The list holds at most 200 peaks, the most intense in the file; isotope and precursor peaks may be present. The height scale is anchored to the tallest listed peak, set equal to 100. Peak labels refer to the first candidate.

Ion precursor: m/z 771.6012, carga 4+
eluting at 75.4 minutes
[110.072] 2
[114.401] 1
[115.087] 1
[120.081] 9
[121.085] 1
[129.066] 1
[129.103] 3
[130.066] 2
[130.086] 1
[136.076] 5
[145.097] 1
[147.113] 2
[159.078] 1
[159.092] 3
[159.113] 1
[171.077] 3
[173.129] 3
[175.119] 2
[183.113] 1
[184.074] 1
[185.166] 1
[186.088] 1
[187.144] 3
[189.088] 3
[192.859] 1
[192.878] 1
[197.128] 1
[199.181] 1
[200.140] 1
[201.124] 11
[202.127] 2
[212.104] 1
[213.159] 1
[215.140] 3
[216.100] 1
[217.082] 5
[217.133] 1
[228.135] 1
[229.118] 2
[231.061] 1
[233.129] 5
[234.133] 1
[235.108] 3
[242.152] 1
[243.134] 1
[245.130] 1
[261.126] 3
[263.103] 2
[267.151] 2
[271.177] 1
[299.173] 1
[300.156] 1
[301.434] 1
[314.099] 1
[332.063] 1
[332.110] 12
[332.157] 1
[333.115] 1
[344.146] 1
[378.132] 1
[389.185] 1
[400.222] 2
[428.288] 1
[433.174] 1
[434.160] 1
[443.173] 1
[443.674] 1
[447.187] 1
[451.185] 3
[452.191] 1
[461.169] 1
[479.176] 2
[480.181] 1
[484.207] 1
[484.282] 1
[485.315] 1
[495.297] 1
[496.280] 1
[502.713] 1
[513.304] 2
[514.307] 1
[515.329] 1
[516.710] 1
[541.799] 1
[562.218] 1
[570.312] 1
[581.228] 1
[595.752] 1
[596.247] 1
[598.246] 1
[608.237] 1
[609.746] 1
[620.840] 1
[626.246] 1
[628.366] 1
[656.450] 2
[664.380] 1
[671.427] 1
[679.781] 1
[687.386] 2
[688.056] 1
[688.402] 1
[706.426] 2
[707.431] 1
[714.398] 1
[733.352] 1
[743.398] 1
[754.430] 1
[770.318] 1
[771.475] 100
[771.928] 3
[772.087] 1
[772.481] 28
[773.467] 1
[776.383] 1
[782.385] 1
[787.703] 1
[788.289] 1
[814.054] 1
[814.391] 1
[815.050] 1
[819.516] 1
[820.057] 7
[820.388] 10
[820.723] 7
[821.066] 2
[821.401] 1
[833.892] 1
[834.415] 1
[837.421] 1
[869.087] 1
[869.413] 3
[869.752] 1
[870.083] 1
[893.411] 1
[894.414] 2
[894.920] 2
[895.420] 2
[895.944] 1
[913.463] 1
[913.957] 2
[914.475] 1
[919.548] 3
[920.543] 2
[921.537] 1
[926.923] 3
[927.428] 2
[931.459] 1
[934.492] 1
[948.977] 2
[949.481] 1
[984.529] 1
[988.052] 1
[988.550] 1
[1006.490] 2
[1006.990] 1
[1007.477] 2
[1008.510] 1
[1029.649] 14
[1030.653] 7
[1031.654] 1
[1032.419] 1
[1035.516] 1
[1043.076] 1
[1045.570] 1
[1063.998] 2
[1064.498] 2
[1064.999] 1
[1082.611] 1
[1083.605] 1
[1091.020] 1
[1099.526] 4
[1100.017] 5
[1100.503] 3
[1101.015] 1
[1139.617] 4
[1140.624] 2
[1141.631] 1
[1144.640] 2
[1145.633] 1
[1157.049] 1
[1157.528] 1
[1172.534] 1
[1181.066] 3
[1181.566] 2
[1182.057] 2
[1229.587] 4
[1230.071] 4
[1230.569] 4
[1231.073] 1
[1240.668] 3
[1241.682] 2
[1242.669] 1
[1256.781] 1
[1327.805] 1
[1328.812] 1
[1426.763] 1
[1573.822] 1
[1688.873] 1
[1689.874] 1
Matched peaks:
147.113 → y1
428.288 → y4
671.427 → y6
919.548 → y8
1082.611 → y9
541.799 → y9++
1139.617 → y10
570.312 → y10++
1240.668 → y11
620.840 → y11++
1426.763 → y12
1573.822 → y13
1688.873 → y14
913.463 → y15++
948.977 → y16++
1006.490 → y17++
1063.998 → y18++
1099.526 → y19++
733.352 → y19+++
1181.066 → y20++
787.703 → y20+++
1229.587 → y21++
820.057 → y21+++
869.087 → y22+++
217.082 → b2
332.110 → b3
479.176 → b4
626.246 → b5
129.103 → y1-H2O
130.086 → y1-NH3
1091.020 → y19-NH3++
1172.534 → y20-NH3++
314.099 → b3-H2O
461.169 → b4-H2O
608.237 → b5-H2O
189.088 → a2
451.185 → a4
159.078 → TG internal
217.133 → FP-CO internal
231.061 → DD internal
233.129 → PY-CO internal
235.108 → YA internal
245.130 → FP internal
261.126 → PY internal
263.103 → DF internal
378.132 → DDF internal
447.187 → PYAD internal
562.218 → PYADD internal
110.072 → Imm-H
120.081 → Imm-F
136.076 → Imm-Y
159.092 → Imm-W
121.085 → Imm-F isotope
234.133 → PY-CO internal isotope
333.115 → b3 isotope
452.191 → a4 isotope
480.181 → b4 isotope
820.388 → y21+++ isotope
820.723 → y21+++ 2nd isotope
920.543 → y8 isotope
949.481 → y16++ isotope
1006.990 → y17++ isotope
1064.498 → y18++ isotope
1064.999 → y18++ 2nd isotope
1140.624 → y10 isotope
1141.631 → y10 2nd isotope
1181.566 → y20++ isotope
1241.682 → y11 isotope
1689.874 → y14 isotope
Rank 1: TDDFFPYADDAHDFWTGYFTSRPALK, very high, 99%
Chemical formula: C145H191N33O43; Calculated monoisotopic mass: 3082.3774 Da; Error: -0.5 ppm; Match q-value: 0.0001; Protein's organism: Danio rerio; Neutral mass: 3082.376 Da; Order not fixed by the main ion series: T1-D2, F19-T20, S21-R22, P23-L25
Probably mixed in: TIANLPIIGTFLIR (2+, m/z 771.48): y1 175.119, b2 215.140, b4 400.222, b5 513.304, y6 706.426, y7 819.516, y9 1029.649, y11 1256.781

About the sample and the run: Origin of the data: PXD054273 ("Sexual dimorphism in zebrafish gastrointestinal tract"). Sampled organism(s): Danio rerio. Digested with trypsin. Setup: Q Exactive HF, HCD.